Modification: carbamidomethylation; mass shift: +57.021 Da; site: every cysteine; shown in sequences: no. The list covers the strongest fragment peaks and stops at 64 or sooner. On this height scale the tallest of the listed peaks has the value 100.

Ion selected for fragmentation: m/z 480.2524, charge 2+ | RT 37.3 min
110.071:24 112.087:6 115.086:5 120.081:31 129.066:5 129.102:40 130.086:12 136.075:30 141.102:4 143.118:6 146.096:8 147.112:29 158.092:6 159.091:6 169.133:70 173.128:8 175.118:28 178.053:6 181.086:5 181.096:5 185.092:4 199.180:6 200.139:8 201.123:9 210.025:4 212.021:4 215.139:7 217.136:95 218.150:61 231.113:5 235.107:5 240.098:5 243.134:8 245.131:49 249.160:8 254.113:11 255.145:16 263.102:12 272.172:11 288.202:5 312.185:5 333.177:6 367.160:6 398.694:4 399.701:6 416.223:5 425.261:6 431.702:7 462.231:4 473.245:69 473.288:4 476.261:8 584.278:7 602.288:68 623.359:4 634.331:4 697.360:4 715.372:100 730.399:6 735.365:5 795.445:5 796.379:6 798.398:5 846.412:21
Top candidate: LMLEGGSPR 0.99
PTMs: none
Monoisotopic mass: 958.4906 Da
Mass error: -0.4 ppm
Intensity explained: 49%
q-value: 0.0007
Residues whose order the peaks leave open: G6-S7
Peak assignments:
110.071 24 unassigned
112.087 6 immonium R-NH3
115.086 5 unassigned
120.081 31 unassigned
129.066 5 unassigned
129.102 40 unassigned
130.086 12 unassigned
136.075 30 unassigned
141.102 4 unassigned
143.118 6 unassigned
146.096 8 unassigned
147.112 29 unassigned
158.092 6 y1-NH3
159.091 6 unassigned
169.133 70 unassigned
173.128 8 unassigned
175.118 28 y1
178.053 6 unassigned
181.086 5 unassigned
181.096 5 unassigned
185.092 4 int. SP
199.180 6 unassigned
200.139 8 unassigned
201.123 9 unassigned
210.025 4 unassigned
212.021 4 unassigned
215.139 7 int. LE-CO
217.136 95 a2
218.150 61 unassigned
231.113 5 unassigned
235.107 5 unassigned
240.098 5 unassigned
243.134 8 int. LE
245.131 49 b2
249.160 8 unassigned
254.113 11 unassigned
255.145 16 y2-NH3
263.102 12 unassigned
272.172 11 y2
288.202 5 unassigned
312.185 5 unassigned
333.177 6 unassigned
367.160 6 unassigned
398.694 4 unassigned
399.701 6 unassigned
416.223 5 y4
425.261 6 unassigned
431.702 7 unassigned
462.231 4 unassigned
473.245 69 y5
473.288 4 unassigned
476.261 8 unassigned
584.278 7 y6-H2O
602.288 68 y6
623.359 4 unassigned
634.331 4 unassigned
697.360 4 y7-H2O
715.372 100 y7
730.399 6 unassigned
735.365 5 unassigned
795.445 5 unassigned
796.379 6 unassigned
798.398 5 unassigned
846.412 21 y8

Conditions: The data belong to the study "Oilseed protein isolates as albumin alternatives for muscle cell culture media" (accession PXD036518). Conditions of this sample: organism: Brassica napus; material: rapeseed protein isolate; extract: alkaline extraction, acid precipitation, soluble at pH 7.2, ultrafiltration 3 kDa. Cleaved with trypsin. The mass spectrometer used was Orbitrap Exploris 480, with HCD as the fragmentation method.